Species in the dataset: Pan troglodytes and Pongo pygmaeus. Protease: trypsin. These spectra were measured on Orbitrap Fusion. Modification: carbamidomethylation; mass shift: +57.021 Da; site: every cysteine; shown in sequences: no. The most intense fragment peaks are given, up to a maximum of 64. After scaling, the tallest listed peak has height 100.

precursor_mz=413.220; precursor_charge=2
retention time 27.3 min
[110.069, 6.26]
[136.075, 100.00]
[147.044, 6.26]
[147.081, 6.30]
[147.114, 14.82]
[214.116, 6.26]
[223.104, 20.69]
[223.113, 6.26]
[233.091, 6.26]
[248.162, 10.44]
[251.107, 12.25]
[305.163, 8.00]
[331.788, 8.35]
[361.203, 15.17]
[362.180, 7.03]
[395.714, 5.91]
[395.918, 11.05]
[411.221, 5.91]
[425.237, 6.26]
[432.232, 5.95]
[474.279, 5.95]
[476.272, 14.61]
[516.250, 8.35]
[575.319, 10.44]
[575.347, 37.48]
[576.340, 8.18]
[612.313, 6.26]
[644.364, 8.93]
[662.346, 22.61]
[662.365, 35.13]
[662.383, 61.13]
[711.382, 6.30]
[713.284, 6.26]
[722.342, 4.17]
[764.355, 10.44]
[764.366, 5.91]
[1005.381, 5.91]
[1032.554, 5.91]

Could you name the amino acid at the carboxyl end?
K = lysine.

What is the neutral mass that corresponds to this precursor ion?
824.425 Da; that is (m/z − 1.00728) times 2.

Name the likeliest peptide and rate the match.
YSVDLTK
Confidence: 99%
Alternatives: none close

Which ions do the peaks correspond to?
immonium Y (136.08), y1+ (147.11), a2+ (223.10), b2-H2O+ (233.09), y2+ (248.16), b2+ (251.11), y4+ (476.27), y5+ (575.35), y6-H2O+ (644.36), y6+ (662.37)

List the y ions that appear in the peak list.
y1, y2, y4, y5 and y6.